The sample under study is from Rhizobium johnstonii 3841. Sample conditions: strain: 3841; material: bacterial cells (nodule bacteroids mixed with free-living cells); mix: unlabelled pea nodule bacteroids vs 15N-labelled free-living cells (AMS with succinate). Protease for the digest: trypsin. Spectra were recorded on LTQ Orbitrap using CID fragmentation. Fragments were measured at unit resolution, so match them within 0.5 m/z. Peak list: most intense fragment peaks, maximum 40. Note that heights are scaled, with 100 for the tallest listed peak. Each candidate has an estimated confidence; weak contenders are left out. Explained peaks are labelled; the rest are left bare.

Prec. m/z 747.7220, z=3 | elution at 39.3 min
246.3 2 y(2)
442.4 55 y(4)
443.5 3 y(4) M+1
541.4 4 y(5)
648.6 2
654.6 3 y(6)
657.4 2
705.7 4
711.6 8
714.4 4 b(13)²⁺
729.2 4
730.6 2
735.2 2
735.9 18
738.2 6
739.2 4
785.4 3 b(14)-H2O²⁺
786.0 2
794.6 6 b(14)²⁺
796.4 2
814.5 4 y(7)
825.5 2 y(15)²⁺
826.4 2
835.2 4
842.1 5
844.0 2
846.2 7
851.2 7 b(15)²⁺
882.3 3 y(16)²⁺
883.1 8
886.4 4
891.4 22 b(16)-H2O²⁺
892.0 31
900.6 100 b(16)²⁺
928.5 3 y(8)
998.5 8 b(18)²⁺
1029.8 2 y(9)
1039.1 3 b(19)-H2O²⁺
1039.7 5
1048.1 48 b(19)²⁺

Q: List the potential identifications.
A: EHLVISNASC(+57.02)TTNC(+57.02)LVPVVK
Probability: 99%

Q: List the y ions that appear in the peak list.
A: y2, y4, y5, y6, y7, y8, y9, y15 and y16.

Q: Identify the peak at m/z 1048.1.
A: Identity of m/z 1048.1: b(19)²⁺ - the first 19 residues (EHLVISNASCTTNCLVPVV), charge 2+.